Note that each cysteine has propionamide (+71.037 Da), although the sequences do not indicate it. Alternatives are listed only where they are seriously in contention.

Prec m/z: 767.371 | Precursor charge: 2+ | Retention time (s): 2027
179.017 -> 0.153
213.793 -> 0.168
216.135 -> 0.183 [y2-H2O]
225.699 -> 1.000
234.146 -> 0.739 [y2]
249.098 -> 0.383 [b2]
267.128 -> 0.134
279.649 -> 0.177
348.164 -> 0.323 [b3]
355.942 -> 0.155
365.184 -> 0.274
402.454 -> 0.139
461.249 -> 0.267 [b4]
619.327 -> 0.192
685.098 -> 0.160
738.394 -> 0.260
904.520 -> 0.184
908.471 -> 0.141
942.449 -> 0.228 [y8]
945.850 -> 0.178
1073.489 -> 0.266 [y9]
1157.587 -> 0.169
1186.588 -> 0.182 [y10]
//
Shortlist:
1. [Gln->pyro-Glu]-QHVLMFAVFDESK (confidence 90%)
PTMs: cyclisation to pyroglutamate on the N-terminus
Formula: C71H104N16O20S
Theoretical neutral mass: 1532.7334 Da
Share of listed intensity explained: 42%
Bonds covered: 5 of 12
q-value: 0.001
Observed mass: 1532.727 Da

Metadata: The digest was prepared with trypsin. Peptides were fragmented with HCD and the spectra were recorded on Orbitrap Exploris 240.